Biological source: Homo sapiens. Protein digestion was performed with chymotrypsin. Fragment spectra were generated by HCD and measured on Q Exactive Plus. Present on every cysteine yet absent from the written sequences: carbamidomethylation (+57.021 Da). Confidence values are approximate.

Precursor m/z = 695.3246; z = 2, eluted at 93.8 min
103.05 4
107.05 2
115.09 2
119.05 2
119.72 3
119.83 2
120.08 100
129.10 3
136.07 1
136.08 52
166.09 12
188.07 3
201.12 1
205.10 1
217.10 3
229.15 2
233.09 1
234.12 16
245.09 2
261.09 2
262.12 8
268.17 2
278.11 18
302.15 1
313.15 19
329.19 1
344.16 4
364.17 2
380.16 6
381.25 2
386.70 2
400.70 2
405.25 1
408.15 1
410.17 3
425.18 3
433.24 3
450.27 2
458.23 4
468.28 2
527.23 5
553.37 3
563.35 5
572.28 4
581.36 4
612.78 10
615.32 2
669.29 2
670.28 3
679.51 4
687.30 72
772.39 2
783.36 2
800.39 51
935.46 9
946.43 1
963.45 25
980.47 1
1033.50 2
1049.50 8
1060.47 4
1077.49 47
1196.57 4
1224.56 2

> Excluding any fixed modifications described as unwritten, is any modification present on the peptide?
No, nothing to report.

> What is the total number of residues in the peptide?
Peptide length = 11 residues.

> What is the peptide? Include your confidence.
RATENDIYNFF 99%

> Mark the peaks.
120.08 = imm. F, 136.08 = imm. Y, 166.09 = y(1), 234.12 = internal NF-CO, 262.12 = internal NF, 278.11 = internal YN, 313.15 = y(2), 329.19 = b(3), 344.16 = b(6) 2+, 400.70 = b(7) 2+, 410.17 = y(3)-NH3, 425.18 = internal YNF, 458.23 = b(4), 572.28 = b(5), 612.78 = b(10) 2+, 669.29 = b(6)-H2O, 670.28 = b(6)-NH3, 687.30 = b(6), 772.39 = a(7), 783.36 = b(7)-NH3, 800.39 = b(7), 935.46 = a(8), 946.43 = b(8)-NH3, 963.45 = b(8), 1049.50 = a(9), 1060.47 = b(9)-NH3, 1077.49 = b(9), 1196.57 = a(10), 1224.56 = b(10)

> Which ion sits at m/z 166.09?
m/z: 166.09 | Ion: y(1) | Description: the last residue (F), charge 1+